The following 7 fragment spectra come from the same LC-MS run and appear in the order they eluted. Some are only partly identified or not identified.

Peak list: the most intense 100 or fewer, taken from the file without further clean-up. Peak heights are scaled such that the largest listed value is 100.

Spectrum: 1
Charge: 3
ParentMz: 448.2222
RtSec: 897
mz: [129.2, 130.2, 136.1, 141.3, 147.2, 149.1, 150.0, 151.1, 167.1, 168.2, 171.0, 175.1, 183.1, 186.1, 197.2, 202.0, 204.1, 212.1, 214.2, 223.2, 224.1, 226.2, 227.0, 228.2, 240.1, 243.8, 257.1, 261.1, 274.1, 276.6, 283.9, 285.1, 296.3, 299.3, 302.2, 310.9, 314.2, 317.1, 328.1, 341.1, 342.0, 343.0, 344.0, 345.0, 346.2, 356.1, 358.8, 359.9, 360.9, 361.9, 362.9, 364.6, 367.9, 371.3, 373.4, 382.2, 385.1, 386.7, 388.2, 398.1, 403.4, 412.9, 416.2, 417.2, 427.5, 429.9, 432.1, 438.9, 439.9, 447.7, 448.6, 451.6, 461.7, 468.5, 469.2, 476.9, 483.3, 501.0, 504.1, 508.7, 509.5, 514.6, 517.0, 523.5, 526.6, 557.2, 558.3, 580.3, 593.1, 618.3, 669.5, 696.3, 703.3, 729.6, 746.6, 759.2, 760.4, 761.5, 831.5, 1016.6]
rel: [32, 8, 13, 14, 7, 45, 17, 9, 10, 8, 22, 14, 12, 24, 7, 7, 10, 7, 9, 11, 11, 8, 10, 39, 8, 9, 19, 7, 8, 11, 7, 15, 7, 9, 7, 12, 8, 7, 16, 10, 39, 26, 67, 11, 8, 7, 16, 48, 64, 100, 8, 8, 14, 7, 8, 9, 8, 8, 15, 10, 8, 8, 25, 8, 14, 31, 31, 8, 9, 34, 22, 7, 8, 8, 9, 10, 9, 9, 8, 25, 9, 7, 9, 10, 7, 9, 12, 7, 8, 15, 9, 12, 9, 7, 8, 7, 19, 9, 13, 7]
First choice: GAVVGGAAGSM(+15.99)AGHGK
Confidence: 99%
Interpreted peaks: b2+ at 129.2, y1+ at 147.2, y2+ at 204.1, b3+ at 228.2, y3+ at 341.1, b10++ at 364.6, y4+ at 398.1, y9++ at 416.2, y5+ at 469.2, y12++ at 508.7, y13++ at 558.3, y7+ at 703.3, y8+ at 760.4, y8+ isotope at 761.5, y9+ at 831.5, y12+ at 1016.6

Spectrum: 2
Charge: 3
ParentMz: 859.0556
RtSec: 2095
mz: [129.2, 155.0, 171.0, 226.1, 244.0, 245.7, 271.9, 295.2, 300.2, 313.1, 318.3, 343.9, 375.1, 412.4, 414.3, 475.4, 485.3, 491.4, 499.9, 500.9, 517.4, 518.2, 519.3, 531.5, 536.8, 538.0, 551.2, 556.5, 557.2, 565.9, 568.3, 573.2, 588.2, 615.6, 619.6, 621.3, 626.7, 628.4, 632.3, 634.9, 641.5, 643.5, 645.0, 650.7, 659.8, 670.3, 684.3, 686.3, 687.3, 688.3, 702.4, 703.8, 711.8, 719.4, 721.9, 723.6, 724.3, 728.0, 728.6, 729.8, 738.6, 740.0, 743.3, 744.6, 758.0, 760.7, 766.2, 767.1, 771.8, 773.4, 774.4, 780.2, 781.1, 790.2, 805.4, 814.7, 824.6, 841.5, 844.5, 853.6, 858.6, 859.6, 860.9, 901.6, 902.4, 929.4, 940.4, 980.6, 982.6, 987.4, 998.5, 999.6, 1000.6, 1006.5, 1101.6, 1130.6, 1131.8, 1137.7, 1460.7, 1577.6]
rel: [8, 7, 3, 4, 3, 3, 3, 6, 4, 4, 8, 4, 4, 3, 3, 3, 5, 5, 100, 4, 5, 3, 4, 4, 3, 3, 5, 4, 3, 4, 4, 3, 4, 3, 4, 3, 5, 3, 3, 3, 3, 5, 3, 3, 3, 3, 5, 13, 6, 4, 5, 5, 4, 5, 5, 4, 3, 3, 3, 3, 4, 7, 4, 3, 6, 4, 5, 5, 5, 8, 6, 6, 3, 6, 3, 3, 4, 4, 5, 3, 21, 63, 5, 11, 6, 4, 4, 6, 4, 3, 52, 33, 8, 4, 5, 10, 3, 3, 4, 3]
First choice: GDAMKAGEMGGGSGNTGVPGASPAAEGNK
Confidence: 99%
Interpreted peaks: y1-H2O+ at 129.2, b2-H2O+ at 155.0, y3+ at 318.3, b4+ at 375.1, y11++ at 499.9, y14++ at 628.4, y7+ at 686.3, y7+ isotope at 687.3, b8-NH3+ at 743.3, y8+ at 773.4, y9+ at 844.5, y10+ at 901.6, b11-H2O+ at 987.4, y11+ at 998.5, y11+ isotope at 999.6, b18+ at 1577.6

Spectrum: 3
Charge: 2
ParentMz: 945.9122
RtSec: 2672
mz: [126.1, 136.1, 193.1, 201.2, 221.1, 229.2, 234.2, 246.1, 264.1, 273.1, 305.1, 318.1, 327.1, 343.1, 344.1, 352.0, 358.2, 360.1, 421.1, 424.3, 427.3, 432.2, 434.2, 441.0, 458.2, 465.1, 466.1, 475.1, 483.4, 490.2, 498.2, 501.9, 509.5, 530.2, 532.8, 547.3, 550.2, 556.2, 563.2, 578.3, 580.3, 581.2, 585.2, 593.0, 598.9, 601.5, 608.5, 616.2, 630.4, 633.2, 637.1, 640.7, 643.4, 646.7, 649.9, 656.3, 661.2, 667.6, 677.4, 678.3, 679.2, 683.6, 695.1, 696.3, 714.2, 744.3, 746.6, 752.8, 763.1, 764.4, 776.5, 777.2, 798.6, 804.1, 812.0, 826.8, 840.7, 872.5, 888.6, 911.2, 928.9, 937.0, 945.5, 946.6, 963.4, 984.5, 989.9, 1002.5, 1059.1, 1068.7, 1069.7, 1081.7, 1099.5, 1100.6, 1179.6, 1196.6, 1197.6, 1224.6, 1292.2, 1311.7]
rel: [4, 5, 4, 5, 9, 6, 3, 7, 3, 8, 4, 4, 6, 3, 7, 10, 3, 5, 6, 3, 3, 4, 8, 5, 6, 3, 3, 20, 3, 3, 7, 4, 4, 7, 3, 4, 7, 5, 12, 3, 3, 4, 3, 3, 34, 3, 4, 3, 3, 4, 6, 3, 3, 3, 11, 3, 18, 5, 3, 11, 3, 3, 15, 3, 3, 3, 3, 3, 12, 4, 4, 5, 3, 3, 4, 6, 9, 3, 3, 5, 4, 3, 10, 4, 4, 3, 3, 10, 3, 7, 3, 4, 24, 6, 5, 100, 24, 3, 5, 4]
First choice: GYMNNDPPPELNDEASK
Confidence: 99%
Interpreted peaks: imm(Y) at 136.1, a2+ at 193.1, b2+ at 221.1, y2+ at 234.2, y3+ at 305.1, b3+ at 352.0, y4+ at 434.2, b4+ at 466.1, b5-NH3+ at 563.2, b5+ at 580.3, y11++ at 598.9, b6-NH3+ at 678.3, b6-NH3+ isotope at 679.2, b6+ at 695.1, b6+ isotope at 696.3, y7+ at 776.5, y9-H2O+ at 984.5, y9+ at 1002.5, y10+ at 1099.5, y10+ isotope at 1100.6, y11-NH3+ at 1179.6, y11+ at 1196.6, y11+ isotope at 1197.6, y12+ at 1311.7

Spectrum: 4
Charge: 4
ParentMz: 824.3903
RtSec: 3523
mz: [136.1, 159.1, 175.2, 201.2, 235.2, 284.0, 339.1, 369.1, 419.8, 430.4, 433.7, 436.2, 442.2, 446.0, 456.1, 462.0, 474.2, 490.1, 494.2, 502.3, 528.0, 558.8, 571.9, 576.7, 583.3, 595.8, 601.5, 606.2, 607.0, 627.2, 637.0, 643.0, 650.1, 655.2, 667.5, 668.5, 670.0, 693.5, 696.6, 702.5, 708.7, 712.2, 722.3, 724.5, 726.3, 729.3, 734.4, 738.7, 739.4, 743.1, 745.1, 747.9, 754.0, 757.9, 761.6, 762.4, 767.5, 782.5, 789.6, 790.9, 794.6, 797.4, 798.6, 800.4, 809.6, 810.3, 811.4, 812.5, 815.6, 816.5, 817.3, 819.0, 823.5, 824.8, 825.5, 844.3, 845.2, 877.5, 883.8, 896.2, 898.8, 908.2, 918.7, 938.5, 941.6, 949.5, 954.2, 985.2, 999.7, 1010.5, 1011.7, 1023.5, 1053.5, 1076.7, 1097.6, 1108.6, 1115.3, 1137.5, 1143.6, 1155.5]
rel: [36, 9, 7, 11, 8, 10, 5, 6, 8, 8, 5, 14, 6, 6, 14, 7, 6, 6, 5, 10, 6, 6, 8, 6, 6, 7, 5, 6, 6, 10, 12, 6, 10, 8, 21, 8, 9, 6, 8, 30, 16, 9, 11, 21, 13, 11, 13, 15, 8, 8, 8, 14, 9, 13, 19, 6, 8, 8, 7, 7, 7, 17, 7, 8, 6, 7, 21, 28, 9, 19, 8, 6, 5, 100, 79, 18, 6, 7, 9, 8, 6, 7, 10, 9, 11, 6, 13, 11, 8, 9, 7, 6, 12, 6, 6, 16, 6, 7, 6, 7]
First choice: VYGQQQVM(+15.99)AHQMSISMAQSYAQSGPNPALR
Confidence: 45%
Other contenders: VYGQQQVMAHQM(+15.99)SISMAQSYAQSGPNPALR (prob. 30%); VYGQQQVMAHQMSISM(+15.99)AQSYAQSGPNPALR (prob. 25%)
The fragments leave the site open.
Interpreted peaks under the best match: imm(Y) at 136.1, y1+ at 175.2, a2+ at 235.2, y4+ at 456.1, y6+ at 667.5, y6+ isotope at 668.5, y7+ at 724.5, b14++ at 809.6, y8+ at 811.4, y17++ at 896.2, b16++ at 918.7, b17++ at 954.2, y10+ at 1010.5, y10+ isotope at 1011.7, y21++ at 1137.5

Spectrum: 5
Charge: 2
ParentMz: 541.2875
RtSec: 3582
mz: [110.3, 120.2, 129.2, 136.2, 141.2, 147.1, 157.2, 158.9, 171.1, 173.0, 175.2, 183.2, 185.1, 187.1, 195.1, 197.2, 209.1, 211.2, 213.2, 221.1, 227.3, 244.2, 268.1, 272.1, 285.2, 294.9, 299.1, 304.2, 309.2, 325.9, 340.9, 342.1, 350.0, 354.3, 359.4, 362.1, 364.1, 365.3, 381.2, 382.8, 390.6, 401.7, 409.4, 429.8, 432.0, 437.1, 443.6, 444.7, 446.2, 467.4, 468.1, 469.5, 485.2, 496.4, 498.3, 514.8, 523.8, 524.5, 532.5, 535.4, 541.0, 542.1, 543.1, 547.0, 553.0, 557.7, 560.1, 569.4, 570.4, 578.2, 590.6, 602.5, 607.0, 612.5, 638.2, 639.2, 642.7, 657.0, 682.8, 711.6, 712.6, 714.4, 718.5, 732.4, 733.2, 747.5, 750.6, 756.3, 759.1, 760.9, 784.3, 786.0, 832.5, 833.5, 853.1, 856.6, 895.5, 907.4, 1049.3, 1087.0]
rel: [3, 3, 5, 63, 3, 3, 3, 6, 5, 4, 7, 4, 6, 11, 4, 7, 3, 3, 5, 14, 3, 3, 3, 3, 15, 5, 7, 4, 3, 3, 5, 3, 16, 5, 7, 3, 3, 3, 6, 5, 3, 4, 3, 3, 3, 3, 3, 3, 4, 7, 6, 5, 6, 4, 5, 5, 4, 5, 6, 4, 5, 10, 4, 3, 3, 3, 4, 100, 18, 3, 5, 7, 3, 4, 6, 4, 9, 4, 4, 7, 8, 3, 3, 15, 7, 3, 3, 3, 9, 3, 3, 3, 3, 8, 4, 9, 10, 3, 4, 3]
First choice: ADYYPLLAR
Confidence: 95%
Interpreted peaks: imm(Y) at 136.2, y1-H2O+ at 157.2, y1+ at 175.2, b2+ at 187.1, y5++ at 285.2, b3+ at 350.0, y3+ at 359.4, y5+ at 569.4, y5+ isotope at 570.4, y6+ at 732.4, y6+ isotope at 733.2, y7+ at 895.5, b8+ at 907.4

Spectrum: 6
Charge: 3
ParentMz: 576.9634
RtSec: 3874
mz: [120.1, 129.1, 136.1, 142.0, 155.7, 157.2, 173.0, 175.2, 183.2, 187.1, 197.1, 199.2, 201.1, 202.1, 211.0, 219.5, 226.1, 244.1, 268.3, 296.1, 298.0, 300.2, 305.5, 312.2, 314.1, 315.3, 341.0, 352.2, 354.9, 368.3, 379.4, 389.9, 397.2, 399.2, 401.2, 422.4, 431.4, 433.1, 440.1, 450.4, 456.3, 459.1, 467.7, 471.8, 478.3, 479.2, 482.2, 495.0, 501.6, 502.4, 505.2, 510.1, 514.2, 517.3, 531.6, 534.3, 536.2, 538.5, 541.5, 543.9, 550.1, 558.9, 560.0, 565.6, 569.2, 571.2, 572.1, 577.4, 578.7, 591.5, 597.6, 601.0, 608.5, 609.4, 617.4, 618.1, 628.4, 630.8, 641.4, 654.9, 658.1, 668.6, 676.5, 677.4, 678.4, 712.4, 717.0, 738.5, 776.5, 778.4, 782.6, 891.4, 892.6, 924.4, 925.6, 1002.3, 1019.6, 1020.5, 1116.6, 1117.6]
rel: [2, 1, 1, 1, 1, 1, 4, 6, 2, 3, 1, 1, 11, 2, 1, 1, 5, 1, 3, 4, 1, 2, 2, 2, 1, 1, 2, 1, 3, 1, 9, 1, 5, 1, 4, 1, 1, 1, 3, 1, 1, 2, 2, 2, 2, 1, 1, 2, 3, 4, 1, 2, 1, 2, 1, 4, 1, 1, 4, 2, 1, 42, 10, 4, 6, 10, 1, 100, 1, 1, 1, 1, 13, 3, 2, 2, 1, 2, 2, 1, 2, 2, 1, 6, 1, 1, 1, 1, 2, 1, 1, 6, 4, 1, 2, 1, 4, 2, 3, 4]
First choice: EAITVVPQDVSMFHR
Confidence: 99%
Interpreted peaks: imm(F) at 120.1, a2+ at 173.0, y1+ at 175.2, b2+ at 201.1, y2+ at 312.2, b3+ at 314.1, b4-H2O+ at 397.2, b5+ at 514.2, y14+++ at 534.3, y9++ at 558.9, prec-H2O+++ at 571.2, y10++ at 608.5, y5+ at 677.4, y5+ isotope at 678.4, y6+ at 776.5, y7+ at 891.4, y7+ isotope at 892.6, y8+ at 1019.6, y8+ isotope at 1020.5, y9+ at 1116.6

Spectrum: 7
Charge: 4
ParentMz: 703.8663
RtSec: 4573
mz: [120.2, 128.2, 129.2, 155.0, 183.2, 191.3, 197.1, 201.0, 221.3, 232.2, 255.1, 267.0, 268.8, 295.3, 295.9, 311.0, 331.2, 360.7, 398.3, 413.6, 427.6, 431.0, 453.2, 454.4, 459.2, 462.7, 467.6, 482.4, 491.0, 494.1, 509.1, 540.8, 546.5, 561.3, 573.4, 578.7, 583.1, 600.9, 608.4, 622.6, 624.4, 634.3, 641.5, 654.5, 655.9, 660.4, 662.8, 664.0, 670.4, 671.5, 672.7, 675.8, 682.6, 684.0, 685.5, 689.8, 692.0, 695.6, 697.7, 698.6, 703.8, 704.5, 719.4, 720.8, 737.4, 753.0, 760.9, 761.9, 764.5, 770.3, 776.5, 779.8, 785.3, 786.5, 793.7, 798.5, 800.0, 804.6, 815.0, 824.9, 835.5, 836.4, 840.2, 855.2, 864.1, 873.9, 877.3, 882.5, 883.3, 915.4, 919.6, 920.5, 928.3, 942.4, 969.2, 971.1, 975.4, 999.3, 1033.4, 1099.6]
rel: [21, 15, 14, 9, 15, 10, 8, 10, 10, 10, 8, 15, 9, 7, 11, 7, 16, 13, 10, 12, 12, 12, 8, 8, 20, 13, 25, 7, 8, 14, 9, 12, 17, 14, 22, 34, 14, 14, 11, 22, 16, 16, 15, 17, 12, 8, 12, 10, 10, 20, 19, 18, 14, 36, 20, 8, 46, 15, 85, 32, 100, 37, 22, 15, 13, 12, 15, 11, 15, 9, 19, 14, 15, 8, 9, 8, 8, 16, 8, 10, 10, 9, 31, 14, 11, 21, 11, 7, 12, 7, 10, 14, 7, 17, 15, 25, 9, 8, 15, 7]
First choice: FFEGRDFEAQTLKPLLGSGPYQVGR
Confidence: 99%
Interpreted peaks: imm(F) at 120.2, y2+ at 232.2, b2+ at 295.3, y3+ at 331.2, y4+ at 459.2, y12++ or y5+ at 622.6, y6+ at 719.4, y7+ at 776.5, y15++ at 793.7, y23+++ at 840.2, y9+ at 920.5, y10+ at 1033.4, b9+ at 1099.6

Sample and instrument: Sample from Methylorubrum extorquens PA1. Sample details: strain: PA1; material: bacterial cells; setting: in planta (Arabidopsis thaliana phyllosphere). Proteins were cut into peptides with trypsin. MS instrument: Orbitrap Fusion | fragmentation: HCD. Fragment masses are of low resolution, good to about 0.5 m/z.